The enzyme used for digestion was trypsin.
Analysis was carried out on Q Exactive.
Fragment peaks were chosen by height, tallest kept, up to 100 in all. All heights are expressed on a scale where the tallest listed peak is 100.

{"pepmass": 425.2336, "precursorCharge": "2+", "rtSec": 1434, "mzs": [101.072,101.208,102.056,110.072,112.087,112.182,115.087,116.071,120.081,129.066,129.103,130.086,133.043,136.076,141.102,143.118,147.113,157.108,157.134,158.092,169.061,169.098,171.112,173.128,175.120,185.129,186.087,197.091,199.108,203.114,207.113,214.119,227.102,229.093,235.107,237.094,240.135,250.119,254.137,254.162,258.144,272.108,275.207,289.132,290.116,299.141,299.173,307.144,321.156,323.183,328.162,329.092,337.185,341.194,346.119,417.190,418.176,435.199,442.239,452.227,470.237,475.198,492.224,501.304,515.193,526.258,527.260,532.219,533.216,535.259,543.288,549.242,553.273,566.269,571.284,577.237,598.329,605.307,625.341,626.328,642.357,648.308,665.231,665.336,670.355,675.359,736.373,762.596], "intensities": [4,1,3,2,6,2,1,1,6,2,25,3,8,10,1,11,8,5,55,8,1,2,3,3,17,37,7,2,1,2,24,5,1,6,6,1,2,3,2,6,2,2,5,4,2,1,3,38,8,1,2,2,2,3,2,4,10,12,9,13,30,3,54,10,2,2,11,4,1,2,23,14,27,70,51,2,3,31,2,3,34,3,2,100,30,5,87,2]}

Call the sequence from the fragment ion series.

Converting the precursor at m/z 425.2336 (2+) to neutral mass gives 848.453 Da.

y ions, from the C-terminus, starting at water plus a proton (19.018):
y1 175.120: +156.102 = R
y3 452.227: +277.107 = a gap that may be N + Y (this step gives no order)
y4 566.269: +114.042 = N
y5 665.336: +99.067 = V
y6 736.373: +71.037 = A
How far from the last y ion to MH+? 113.09 = L/I

Sequence with mass gaps: LAVN(277.107 Da)R. Read L as L or I.

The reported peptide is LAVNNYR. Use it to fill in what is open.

The gap of 277.107 is NY, calculated 277.106.
Total: 848.450 Da calculated, 848.453 Da from the precursor.

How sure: very high
Matched peaks: 665.336 is y5; 736.373 is y6; 566.269 is y4; 157.134 is a2; 185.129 is b2; 175.120 is y1; 549.242 is y4-NH3; 452.227 is y3; 435.199 is y3-NH3; 143.118 is int. AV-CO; 136.076 is Y immonium; 158.092 is y1-NH3; 321.156 is y2-NH3; 229.093 is int. NN; 112.087 is R-NH3 immonium; 214.119 is int. VN; 157.108 is y1-H2O; 648.308 is y5-NH3; 171.112 is int. AV; 328.162 is int. VNN